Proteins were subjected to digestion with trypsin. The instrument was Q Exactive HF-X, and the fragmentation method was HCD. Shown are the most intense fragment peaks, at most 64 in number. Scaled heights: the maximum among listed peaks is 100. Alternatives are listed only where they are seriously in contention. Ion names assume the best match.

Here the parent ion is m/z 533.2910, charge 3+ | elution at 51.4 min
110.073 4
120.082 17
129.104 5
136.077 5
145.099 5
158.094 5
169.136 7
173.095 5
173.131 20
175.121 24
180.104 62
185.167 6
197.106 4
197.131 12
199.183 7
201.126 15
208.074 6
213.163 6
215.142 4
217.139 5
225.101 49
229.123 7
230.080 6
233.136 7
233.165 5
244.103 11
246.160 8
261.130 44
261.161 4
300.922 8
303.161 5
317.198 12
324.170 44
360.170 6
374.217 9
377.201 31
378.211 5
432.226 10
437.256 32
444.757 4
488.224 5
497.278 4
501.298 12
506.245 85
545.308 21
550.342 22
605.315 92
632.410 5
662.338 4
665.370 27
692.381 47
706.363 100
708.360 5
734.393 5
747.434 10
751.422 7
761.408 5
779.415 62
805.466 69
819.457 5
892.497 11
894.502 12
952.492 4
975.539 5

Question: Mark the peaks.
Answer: 110.073 (Imm-H); 158.094 (y1-NH3); 173.131 (internal TV-CO); 175.121 (y1); 185.167 (internal VL-CO); 197.106 (a2); 197.131 (internal LT-H2O); 201.126 (internal TV); 213.163 (internal VL); 215.142 (internal LT); 225.101 (b2); 229.123 (internal LD); 230.080 (internal DN); 246.160 (y2); 303.161 (y5^2); 324.170 (b3); 360.170 (y3-NH3); 377.201 (y3); 437.256 (b4); 497.278 (b9^2); 506.245 (y4); 550.342 (b5); 605.315 (y5); 665.370 (b6); 706.363 (y6); 751.422 (a7); 761.408 (b7-H2O); 779.415 (b7); 819.457 (y7); 892.497 (b8); 975.539 (b9-H2O)

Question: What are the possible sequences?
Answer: SHVLLDNLTVEMAR
Posterior probability: 99%